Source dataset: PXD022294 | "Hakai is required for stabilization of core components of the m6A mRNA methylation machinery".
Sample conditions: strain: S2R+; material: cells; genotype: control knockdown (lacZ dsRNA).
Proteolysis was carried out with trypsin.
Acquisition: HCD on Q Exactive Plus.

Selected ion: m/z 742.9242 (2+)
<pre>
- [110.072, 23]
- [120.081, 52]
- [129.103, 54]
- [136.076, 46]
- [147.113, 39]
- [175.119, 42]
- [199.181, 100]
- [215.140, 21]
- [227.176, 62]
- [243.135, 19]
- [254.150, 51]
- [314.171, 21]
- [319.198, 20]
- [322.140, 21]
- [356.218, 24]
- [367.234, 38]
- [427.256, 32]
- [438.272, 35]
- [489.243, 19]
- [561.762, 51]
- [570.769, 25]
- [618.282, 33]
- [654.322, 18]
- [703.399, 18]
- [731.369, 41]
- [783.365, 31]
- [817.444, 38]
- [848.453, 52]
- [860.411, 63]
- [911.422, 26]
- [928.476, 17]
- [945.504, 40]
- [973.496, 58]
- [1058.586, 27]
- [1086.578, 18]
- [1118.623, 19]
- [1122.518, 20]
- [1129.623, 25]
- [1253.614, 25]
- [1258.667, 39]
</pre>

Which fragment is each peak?
147.113 (y1 +K), 319.198 (y3 +TA), 703.399 (y7), 817.444 (y8 +N), 945.504 (y9 +Q), 1058.586 (y10 +L), 1129.623 (y11 +A), 1258.667 (y12 +E), 227.176 (b2 +LI), 356.218 (b3 +E), 427.256 (b4 +A), 129.103 (y1-H2O), 928.476 (y9-NH3), 199.181 (a2), 314.171 (internal IEA)

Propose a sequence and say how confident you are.
- LIEALQNAEALTAK (prob. 90%)

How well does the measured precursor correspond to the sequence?
The error is +6.2 ppm, given a calculated m/z of 742.9196.